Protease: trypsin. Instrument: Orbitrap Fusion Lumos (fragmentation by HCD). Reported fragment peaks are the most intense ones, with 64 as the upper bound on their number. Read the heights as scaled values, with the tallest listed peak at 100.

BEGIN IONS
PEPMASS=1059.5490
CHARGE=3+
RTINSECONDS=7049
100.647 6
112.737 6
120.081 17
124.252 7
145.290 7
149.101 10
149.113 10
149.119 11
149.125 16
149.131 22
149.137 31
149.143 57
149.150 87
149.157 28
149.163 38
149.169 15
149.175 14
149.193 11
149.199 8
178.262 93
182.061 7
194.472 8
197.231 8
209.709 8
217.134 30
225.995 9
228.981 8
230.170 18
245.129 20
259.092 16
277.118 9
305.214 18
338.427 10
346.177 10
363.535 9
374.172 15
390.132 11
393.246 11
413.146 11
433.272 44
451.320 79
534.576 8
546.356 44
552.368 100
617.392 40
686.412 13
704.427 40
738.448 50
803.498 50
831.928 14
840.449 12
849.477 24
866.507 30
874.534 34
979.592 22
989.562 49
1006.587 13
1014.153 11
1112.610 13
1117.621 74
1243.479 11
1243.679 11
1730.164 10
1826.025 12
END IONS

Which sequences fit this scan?
[TMTpro]-QLASVADQPFENGFEEMIQWTK[TMTpro] (confidence 0.99)

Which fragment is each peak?
120.081: imm. F
217.134: internal PF-CO
245.129: internal PF
259.092: internal EE
277.118: internal FE
305.214: whole tag
374.172: internal PFE
390.132: internal EEM
433.272: b1
451.320: y1
546.356: b2
552.368: y2
617.392: b3
686.412: b4-H2O
704.427: b4
738.448: y3
803.498: b5
849.477: y4-NH3
866.507: y4
874.534: b6
979.592: y5
989.562: b7
1117.621: b8

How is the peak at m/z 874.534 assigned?
m/z 874.534 corresponds to b6, i.e. the first 6 residues (QLASVA), charge 1+.

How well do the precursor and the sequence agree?
The expected m/z is 1059.5455, making the error +3.3 ppm.

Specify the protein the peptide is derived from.
Small ribosomal subunit protein mS31 (Mrps31, Q61733), residues 274 to 295.